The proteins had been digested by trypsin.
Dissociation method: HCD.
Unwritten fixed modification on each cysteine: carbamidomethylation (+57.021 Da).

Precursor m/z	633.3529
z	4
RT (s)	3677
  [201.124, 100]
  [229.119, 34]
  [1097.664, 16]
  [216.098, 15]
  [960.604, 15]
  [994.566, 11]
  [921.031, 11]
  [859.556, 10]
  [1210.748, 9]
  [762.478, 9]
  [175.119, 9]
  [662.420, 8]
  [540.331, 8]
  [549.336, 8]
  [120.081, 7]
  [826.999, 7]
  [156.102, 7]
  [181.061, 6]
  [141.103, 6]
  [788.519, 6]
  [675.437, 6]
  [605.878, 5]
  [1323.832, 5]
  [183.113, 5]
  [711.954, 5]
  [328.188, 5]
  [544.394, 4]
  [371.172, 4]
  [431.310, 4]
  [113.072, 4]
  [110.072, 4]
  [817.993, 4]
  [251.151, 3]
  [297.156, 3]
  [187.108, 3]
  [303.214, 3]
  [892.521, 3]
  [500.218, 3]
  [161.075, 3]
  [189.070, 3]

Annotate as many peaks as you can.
{"110.072": "imm. H", "120.081": "imm. F", "161.075": "internal GM-CO", "175.119": "y1", "187.108": "internal VS", "189.070": "internal GM", "201.124": "a2", "216.098": "internal SQ", "229.119": "b2", "251.151": "internal LH", "303.214": "y2", "328.188": "b3", "431.310": "y3", "540.331": "y9-H2O^2+", "544.394": "y4", "549.336": "y9^2+", "605.878": "y10^2+", "662.420": "y11^2+", "675.437": "y5", "711.954": "y12^2+", "762.478": "y13^2+", "788.519": "y6", "817.993": "y14-H2O^2+", "826.999": "y14^2+", "859.556": "y7", "892.521": "y15^2+", "921.031": "y16^2+", "960.604": "y8", "994.566": "y17^2+", "1097.664": "y9", "1210.748": "y10", "1323.832": "y11"}

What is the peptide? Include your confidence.
DIVSQFGMETVILHTALMLKKR
Confidence: 0.99

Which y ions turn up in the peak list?
y1, y2, y3, y4, y5, y6, y7, y8, y9, y10, y11, y12, y13, y14, y15, y16 and y17.

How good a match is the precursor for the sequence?
The calculated m/z is 633.3526, so the error is +0.5 ppm.